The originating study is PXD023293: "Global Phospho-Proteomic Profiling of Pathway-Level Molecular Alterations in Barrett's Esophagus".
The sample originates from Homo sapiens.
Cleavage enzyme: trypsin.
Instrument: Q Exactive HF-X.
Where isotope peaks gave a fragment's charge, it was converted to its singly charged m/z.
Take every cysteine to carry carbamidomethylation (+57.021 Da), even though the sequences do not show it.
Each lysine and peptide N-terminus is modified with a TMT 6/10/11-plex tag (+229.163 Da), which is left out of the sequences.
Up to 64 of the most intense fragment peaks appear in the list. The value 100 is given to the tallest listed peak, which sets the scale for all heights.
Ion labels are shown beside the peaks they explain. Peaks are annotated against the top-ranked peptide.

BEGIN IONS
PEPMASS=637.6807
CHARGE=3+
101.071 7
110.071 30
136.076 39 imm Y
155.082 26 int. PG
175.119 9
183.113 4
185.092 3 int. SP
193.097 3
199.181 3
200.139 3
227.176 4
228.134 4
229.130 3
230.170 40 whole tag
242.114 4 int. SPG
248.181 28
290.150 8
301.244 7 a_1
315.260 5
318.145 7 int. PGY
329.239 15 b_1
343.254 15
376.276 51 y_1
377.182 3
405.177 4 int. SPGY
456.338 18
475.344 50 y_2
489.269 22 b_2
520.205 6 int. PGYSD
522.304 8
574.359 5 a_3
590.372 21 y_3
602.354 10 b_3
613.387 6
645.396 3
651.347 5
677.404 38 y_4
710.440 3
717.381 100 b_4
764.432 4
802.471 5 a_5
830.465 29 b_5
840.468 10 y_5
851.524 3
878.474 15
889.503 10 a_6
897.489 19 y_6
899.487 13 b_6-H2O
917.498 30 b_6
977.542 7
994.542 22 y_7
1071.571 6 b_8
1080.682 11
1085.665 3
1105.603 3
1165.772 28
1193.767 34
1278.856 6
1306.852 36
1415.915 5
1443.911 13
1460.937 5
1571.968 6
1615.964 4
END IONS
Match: VCLDLSPGYSDVK (prob. 0.99)
Modifications: only the fixed ones
Precursor mass error: -1.2 ppm
Matched intensity: 62%
Bonds covered: 12 of 12
Protein: Alpha-2-macroglobulin-like protein 1 (A2ML1, A8K2U0)
Protein positions: 39-51
Residues the ladder does not order: none